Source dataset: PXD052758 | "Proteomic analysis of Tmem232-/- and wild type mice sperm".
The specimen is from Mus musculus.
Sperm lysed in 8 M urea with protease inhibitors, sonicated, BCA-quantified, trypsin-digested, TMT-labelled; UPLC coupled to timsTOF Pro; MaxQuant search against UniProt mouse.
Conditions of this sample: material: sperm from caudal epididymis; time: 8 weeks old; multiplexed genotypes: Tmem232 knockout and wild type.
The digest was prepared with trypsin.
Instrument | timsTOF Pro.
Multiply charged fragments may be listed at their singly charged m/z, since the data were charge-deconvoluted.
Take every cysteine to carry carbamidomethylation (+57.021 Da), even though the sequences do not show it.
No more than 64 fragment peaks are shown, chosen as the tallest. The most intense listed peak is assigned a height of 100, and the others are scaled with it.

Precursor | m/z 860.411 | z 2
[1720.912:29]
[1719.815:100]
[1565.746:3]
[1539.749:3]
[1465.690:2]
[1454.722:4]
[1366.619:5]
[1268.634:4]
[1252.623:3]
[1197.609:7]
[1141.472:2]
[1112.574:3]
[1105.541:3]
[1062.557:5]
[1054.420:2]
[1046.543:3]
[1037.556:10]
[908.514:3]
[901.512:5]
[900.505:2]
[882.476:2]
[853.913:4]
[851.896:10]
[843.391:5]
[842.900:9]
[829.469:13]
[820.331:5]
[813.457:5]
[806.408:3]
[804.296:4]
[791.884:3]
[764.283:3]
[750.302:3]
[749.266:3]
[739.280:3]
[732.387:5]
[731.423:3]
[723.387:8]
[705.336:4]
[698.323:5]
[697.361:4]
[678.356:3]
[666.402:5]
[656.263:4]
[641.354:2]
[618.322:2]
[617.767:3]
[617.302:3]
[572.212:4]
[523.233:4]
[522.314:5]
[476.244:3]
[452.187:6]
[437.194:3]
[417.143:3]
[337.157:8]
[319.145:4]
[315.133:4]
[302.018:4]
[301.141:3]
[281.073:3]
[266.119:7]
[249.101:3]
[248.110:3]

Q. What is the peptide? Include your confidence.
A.
  HQADACHAYQIIHR	99%

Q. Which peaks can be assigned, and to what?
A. precursor (1719.815), y(6) (829.469), y(8) (1037.556), precursor-NH3++ (851.896), b(3) (337.157), y(9) (1197.609), b(4) (452.187), y(11)-NH3 (1366.619), y(5) (666.402), b(7) (820.331), b(3)-H2O (319.145), y(10) (1268.634), int QAD (315.133), y(12) (1454.722), b(5) (523.233), y(13)-NH3 (1565.746), y(13)++ (791.884), b(2)-NH3 (249.101), b(2)-H2O (248.110), y(7) (900.505), b(9) (1054.420)

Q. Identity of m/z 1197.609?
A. What appears at m/z 1197.609 is y(9), namely the last 9 residues (CHAYQIIHR), charge 1+.

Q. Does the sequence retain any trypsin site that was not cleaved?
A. Count: 0.

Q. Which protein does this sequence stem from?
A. Legumain (Lgmn, O89017), residues 47 to 60.